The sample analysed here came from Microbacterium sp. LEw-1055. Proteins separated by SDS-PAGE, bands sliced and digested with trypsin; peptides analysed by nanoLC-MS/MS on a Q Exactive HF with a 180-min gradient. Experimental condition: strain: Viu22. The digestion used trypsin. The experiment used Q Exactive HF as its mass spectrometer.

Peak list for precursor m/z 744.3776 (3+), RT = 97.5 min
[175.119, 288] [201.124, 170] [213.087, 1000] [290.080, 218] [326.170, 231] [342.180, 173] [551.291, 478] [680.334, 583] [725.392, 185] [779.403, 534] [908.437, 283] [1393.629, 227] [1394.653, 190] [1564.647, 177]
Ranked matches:
  IGGGVAGNVIPDLC[Carbamidomethyl]EVEVNYR - high
PTMs: carbamidomethylation on C14 | Chemical formula: C96H155N27O32S | Monoisotopic mass: 2230.1052 Da | Error: +2.6 ppm | Cleavages seen: 7 of 20 | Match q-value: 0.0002 | Neutral mass: 2230.111 Da | Stretches of unproven order: I1-V9, P11-C14, V18-Y20
Fragment annotation: 175.119 y1 | 551.291 y4 | 680.334 y5 | 779.403 y6 | 908.437 y7 | 1393.629 y11 | 725.392 b9 | 213.087 PD internal | 290.080 C[Carbamidomethyl]E internal | 326.170 IPD internal